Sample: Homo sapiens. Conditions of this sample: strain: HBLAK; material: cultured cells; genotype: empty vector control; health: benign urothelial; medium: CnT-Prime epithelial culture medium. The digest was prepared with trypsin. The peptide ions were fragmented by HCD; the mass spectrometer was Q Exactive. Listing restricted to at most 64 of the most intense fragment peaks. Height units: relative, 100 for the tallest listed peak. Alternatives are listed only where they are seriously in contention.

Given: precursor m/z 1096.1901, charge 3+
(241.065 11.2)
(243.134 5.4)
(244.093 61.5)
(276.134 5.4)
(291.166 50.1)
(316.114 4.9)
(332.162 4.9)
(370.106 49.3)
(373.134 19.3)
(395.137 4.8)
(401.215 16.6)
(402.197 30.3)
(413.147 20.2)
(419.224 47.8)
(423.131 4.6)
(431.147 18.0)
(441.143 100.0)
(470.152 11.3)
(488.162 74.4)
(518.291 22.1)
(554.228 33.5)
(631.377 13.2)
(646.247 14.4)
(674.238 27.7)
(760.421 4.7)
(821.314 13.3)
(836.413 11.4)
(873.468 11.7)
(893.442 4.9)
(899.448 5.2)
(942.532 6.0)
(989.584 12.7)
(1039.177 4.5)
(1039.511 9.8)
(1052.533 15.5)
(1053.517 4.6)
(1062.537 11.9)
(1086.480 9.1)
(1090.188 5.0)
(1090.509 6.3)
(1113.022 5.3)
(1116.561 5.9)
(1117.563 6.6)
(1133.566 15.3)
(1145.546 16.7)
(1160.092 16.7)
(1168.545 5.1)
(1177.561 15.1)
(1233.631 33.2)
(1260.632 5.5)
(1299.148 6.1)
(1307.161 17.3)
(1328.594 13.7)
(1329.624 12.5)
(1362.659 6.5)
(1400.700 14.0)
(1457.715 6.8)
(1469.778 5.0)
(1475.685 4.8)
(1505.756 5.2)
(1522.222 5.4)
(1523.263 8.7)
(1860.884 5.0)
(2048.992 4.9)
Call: (+57.02)-DAEDWFFSKTEELNREVATNSELVQSGK - 75%
Fragment annotation:
- y3, 291.17
- y4, 419.22
- y5, 518.29
- y6, 631.38
- y7, 760.42
- y10, 1062.54
- y11, 1133.57
- y19^2, 1052.53
- y20^2, 1116.56
- y21^2, 1160.09
- y22^2, 1233.63
- y23^2, 1307.16
- y25^2, 1457.72
- y26^2, 1522.22
- b2, 244.09
- b3, 373.13
- b4, 488.16
- b5, 674.24
- b6, 821.31
- b18^2, 1113.02
- b22^2, 1328.59
- y4-18, 401.22
- y4-17, 402.20
- b4-18, 470.15
- a5, 646.25
- parent-18^3, 1090.19
- parent-17^3, 1090.51
- internal-EL, 243.13
- internal-AED, 316.11